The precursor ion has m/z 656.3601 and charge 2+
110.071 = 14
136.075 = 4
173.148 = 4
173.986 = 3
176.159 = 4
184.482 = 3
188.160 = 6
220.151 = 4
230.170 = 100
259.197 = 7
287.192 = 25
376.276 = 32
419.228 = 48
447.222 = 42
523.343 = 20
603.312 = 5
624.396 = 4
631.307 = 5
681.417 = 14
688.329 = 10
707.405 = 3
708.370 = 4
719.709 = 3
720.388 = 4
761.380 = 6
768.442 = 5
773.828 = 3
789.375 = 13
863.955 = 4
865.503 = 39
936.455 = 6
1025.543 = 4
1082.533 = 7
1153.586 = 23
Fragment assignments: 376.276 is y1, 523.343 is y2, 624.396 is y3, 681.417 is y4, 768.442 is y5, 865.503 is y6, 1025.543 is y7, 287.192 is b1, 447.222 is b2, 631.307 is b4, 688.329 is b5, 789.375 is b6, 936.455 is b7, 259.197 is a1, 419.228 is a2, 603.312 is a4, 761.380 is a6, 230.170 is tag ion
Candidate peptides:
1. (+229.16)-GC(+57.02)PSGTFK(+229.16): 99%
PTMs: a TMT 6/10/11-plex tag on the N-terminus, carbamidomethylation on C2 and a TMT 6/10/11-plex tag on K8
Chemical formula: C52[13C]8H96N12[15N]2O16S
Error: -0.2 ppm
Share of listed intensity explained: 81%
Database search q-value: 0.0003
Protein match: Ephrin type-B receptor 2 (EPHB2, P29323)
Residues: 271-278
Organism: Homo sapiens
Measured neutral mass: 1310.706 Da
Stretches of unproven order: none

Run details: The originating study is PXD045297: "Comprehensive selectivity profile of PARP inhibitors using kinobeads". Biological source: Homo sapiens. Recorded for this sample: material: lysate mix of HEK293, K-562, HepG2 cells and placenta; method: kinobeads pull-down, TMT labelled. The proteins were cleaved with trypsin.